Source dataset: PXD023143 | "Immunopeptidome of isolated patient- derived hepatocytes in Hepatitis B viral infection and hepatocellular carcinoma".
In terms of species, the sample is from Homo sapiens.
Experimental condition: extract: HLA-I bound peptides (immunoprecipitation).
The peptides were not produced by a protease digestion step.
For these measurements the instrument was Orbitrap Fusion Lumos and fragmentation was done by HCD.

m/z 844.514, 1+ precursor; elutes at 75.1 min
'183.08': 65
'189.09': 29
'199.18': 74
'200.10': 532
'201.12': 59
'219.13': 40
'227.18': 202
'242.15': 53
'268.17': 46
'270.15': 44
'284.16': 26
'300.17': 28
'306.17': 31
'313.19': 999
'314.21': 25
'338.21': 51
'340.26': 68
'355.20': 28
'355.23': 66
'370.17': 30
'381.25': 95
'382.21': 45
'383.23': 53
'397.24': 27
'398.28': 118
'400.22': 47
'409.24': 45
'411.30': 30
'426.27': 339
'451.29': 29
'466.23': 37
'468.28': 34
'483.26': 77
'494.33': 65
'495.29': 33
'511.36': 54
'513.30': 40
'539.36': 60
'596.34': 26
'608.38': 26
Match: GAALLLSSI (confidence 50%); else IQALISTV (confidence 25%); else LQALLSSL (confidence 20%); else LAQLLSLS (confidence 5%)
Precursor neutral mass: 843.507 Da
Explained peaks for the leading candidate: {"219.13": "y2", "306.17": "y3", "200.10": "b3", "313.19": "b4", "426.27": "b5", "539.36": "b6", "201.12": "y2-H2O", "608.38": "b7-H2O", "398.28": "a5", "511.36": "a6", "199.18": "LL-CO internal", "227.18": "LL internal", "314.21": "LLS internal", "340.26": "LLL internal", "411.30": "ALLL internal"}